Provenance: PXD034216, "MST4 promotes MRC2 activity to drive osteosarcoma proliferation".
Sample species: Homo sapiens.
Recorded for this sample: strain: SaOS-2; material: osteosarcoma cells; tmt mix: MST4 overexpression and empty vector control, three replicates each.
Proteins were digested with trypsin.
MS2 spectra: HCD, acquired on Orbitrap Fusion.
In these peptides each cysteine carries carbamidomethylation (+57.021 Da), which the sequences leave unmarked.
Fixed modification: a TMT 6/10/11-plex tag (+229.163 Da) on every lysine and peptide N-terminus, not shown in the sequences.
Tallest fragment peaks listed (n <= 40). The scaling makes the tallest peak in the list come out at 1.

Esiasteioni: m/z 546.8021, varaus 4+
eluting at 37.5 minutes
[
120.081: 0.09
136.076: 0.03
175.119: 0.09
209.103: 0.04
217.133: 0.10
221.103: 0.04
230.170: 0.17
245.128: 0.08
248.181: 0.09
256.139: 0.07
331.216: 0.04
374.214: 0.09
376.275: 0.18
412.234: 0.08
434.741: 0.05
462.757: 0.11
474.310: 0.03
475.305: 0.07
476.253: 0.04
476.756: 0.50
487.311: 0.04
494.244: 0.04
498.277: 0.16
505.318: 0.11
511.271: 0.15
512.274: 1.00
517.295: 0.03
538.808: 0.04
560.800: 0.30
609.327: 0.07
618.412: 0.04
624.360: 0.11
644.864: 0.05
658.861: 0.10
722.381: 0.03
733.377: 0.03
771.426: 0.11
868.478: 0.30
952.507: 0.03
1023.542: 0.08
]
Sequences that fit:
  RPPENEAPPVPFLHAQR [99%]
Elemental formula: C96[13C]4H155N28[15N]O26
Calculated mass: 2183.1803 Da
Precursor error: -0.4 ppm
Share of listed intensity explained: 76%
Backbone bonds with an ion: 11 of 16
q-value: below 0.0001
Protein: GPI-anchor transamidase component PIGT (PIGT, Q969N2)
Position in protein: 340-356
Observed mass: 2183.179 Da
Annotation:
[
120.081: 0.09 = immonium F
136.076: 0.03 = ?
175.119: 0.09 = y1
209.103: 0.04 = int HA
217.133: 0.10 = int PF-CO
221.103: 0.04 = ?
230.170: 0.17 = cleaved tag
245.128: 0.08 = int PF
248.181: 0.09 = ?
256.139: 0.07 = y4^2
331.216: 0.04 = ?
374.214: 0.09 = y3
376.275: 0.18 = ?
412.234: 0.08 = b5^2
434.741: 0.05 = y7^2
462.757: 0.11 = ?
474.310: 0.03 = ?
475.305: 0.07 = ?
476.253: 0.04 = ?
476.756: 0.50 = b6^2
487.311: 0.04 = ?
494.244: 0.04 = y4-NH3
498.277: 0.16 = ?
505.318: 0.11 = ?
511.271: 0.15 = y4
512.274: 1.00 = b7^2
517.295: 0.03 = ?
538.808: 0.04 = ?
560.800: 0.30 = b8^2
609.327: 0.07 = b9^2
618.412: 0.04 = ?
624.360: 0.11 = y5
644.864: 0.05 = ?
658.861: 0.10 = b10^2
722.381: 0.03 = ?
733.377: 0.03 = ?
771.426: 0.11 = y6
868.478: 0.30 = y7
952.507: 0.03 = b6
1023.542: 0.08 = b7
]